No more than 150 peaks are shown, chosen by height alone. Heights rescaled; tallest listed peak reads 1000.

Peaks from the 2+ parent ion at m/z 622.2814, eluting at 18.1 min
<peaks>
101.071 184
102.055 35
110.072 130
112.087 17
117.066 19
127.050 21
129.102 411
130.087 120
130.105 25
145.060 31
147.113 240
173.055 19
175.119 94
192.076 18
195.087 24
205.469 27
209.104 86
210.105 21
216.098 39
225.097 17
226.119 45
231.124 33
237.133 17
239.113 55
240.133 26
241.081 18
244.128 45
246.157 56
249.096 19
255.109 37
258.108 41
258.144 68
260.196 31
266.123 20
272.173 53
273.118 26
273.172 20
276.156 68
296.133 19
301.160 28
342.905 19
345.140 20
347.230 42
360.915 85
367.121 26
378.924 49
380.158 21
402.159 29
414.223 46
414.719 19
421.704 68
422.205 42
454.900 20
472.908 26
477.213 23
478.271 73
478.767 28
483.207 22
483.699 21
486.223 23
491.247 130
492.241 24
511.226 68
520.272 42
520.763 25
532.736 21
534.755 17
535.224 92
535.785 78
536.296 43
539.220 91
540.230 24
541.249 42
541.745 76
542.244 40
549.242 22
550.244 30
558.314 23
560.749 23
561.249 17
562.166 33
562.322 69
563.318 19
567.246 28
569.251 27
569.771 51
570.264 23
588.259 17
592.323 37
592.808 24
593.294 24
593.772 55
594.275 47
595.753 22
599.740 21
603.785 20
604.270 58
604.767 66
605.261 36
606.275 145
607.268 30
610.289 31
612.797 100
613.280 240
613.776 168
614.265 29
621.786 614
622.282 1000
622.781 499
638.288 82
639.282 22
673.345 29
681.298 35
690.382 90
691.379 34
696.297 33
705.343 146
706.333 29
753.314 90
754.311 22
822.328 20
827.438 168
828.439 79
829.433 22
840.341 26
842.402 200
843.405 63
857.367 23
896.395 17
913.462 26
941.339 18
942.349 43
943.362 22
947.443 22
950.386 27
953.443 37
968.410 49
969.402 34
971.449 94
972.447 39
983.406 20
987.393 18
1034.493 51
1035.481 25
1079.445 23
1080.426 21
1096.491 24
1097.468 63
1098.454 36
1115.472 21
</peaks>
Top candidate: GSQEHVDSQEK
Confidence in the match: confident, 99%
Modified residues: none
Formula: C49H78N16O22
Monoisotopic mass: 1242.5477 Da
Mass error: +0.5 ppm
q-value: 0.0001
Measured neutral mass: 1242.548 Da
Residues the ladder does not order: none
What each peak is: y1 (147.113), y2 (276.156), y4 (491.247), y5 (606.275), y6 (705.343), y7 (842.402), y7^2 (421.704), y8 (971.449), y8^2 (486.223), y9^2 (550.244), y10^2 (593.772), b2 (145.060), b3 (273.118), b4 (402.159), b5 (539.220), b6 (638.288), b7 (753.314), b8 (840.341), b9 (968.410), b10 (1097.468), y1-H2O (129.102), y1-NH3 (130.087), y2-H2O (258.144), y5-H2O (588.259), y8-H2O (953.443), y8-H2O^2 (477.213), y9-H2O^2 (541.249), y9-NH3^2 (541.745), b2-H2O (127.050), b3-H2O (255.109), b8-H2O (822.328), b9-H2O (950.386), b10-H2O (1079.445), b10-NH3 (1080.426), a2 (117.066), a5 (511.226), precursor-H2O^2 (613.280), precursor^2 (622.282), SQ internal (216.098), HV internal (237.133), QE internal (258.108), SQE internal (345.140), imm(Q) (101.071), imm(E) (102.055), imm(H) (110.072), y1-H2O M+1 (130.105), y7^2 M+1 (422.205), y9-NH3^2 M+1 (542.244), y10^2 M+1 (594.275), precursor-H2O^2 M+1 (613.776), precursor^2 M+1 (622.781), b7 M+1 (754.311), y7 M+1 (843.405), y8 M+1 (972.447)

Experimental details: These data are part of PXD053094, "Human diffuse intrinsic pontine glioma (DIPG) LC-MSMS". Sample source (organism): Homo sapiens. Protein digestion was performed with trypsin. How were the spectra acquired? On Q Exactive HF, using HCD.